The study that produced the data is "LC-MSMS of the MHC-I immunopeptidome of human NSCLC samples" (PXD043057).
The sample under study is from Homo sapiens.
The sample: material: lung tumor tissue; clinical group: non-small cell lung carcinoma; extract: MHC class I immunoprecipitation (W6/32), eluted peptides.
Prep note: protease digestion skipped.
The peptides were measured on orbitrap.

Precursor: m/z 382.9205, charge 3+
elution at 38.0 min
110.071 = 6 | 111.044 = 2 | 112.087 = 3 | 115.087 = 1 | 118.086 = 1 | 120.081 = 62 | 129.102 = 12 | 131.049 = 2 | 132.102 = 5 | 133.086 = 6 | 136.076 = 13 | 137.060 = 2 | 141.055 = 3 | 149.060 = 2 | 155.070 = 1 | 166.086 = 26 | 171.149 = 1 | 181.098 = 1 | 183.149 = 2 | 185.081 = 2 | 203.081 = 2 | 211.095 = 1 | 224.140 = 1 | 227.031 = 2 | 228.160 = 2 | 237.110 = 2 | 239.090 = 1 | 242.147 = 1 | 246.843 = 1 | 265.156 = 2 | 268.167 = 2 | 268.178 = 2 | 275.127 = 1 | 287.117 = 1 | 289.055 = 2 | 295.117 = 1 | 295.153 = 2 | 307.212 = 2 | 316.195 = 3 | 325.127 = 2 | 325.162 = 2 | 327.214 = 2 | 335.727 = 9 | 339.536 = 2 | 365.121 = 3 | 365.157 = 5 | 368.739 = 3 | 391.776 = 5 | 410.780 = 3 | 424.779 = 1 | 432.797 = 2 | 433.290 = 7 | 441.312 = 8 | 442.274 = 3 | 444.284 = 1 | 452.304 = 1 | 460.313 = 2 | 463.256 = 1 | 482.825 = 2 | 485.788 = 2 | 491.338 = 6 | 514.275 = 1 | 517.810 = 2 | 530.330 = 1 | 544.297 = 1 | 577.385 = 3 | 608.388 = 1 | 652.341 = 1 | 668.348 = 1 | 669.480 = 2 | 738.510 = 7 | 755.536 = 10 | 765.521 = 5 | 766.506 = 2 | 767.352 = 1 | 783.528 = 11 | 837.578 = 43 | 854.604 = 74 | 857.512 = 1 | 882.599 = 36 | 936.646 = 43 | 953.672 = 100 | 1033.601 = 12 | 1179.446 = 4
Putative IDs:
- KRTKRLVVF (99%)
Modified residues: none | Theoretical neutral mass: 1145.7397 Da | Bond coverage: 4 of 8 | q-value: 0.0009 | Protein's organism: Homo sapiens | Measured neutral mass: 1145.740 Da
Peak assignments: y1 at 166.09 | y2 at 265.16 | b5^2 at 335.73 | b6 at 783.53 | b7 at 882.60 | b8^2 at 491.34 | b2-17 at 268.18 | b5-17^2 at 327.21 | b6-18 at 765.52 | b6-17 at 766.51 | b7-18^2 at 432.80 | b7-17^2 at 433.29 | b8-17^2 at 482.83 | a6 at 755.54 | a7 at 854.60 | imm(R-17) at 112.09 | imm(F) at 120.08